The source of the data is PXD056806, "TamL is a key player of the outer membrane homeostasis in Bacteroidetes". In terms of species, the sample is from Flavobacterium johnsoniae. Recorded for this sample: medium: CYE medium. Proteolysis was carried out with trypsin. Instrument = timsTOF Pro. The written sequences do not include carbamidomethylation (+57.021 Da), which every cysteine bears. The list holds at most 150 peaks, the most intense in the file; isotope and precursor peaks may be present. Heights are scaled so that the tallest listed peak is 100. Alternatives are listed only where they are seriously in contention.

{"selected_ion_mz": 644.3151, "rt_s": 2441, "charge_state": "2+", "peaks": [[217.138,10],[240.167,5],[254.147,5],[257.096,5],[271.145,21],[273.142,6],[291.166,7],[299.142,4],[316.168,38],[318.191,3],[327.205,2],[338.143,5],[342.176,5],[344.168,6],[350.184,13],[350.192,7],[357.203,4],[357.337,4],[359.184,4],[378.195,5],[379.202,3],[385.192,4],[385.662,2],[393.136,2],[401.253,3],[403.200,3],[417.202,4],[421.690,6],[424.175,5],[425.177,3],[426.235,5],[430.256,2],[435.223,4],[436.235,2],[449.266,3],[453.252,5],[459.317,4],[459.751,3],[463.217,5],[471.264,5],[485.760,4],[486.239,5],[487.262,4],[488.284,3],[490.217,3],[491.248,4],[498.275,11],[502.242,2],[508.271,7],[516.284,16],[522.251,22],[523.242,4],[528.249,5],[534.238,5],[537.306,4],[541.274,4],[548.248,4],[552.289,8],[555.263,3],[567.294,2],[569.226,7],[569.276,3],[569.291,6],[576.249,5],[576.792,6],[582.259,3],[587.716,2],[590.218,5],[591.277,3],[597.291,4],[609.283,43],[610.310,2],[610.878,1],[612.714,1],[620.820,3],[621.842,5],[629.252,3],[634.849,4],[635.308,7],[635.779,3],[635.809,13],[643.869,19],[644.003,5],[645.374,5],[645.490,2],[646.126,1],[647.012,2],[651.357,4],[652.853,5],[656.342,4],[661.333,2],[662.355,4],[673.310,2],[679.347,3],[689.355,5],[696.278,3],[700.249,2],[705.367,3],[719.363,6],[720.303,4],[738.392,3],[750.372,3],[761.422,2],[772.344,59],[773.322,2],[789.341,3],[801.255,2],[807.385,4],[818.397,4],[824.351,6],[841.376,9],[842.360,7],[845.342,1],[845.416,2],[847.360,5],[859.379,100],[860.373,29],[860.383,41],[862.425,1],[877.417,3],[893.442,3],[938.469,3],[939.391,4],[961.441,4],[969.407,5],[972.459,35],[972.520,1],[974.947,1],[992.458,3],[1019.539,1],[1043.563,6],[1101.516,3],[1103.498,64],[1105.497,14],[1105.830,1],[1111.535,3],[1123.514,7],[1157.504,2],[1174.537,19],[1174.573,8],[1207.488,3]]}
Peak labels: y(3) +SGK = 291.166, y(4) +S = 378.195, y(5) +G = 435.223, y(6) +S = 522.251, y(7) +S = 609.283, y(8) +Y = 772.344, y(9) +S = 859.379, y(10) +L = 972.459, y(11) +M = 1103.498, y(12) +A = 1174.537, b(3) +IAM = 316.168, b(5) +LS = 516.284, b(6) +Y = 679.347, y(7)-H2O = 591.277, y(9)-H2O = 841.376, y(9)-NH3 = 842.360, y(12)-NH3 = 1157.504, b(5)-H2O = 498.275, b(6)-H2O = 661.333, b(12)-H2O = 1123.514, precursor-H2O++ = 635.308, precursor-NH3++ = 635.809, internal-AMLS = 403.200, y(9) isotope = 860.383
Top hit: IAMLSYSSGSSGK
Chance of being right: 99%
Modified residues: none | Formula: C54H90N14O20S | Calculated mass: 1286.6177 Da | Mass error: -1.6 ppm | Share of listed intensity explained: 50% | Source protein: Phosphate acetyltransferase (SAMN05444388_10446, A0A1M5M4L0) | Residues: 570-582 | Measured neutral mass: 1286.616 Da | Residues whose order the peaks leave open: S11-K13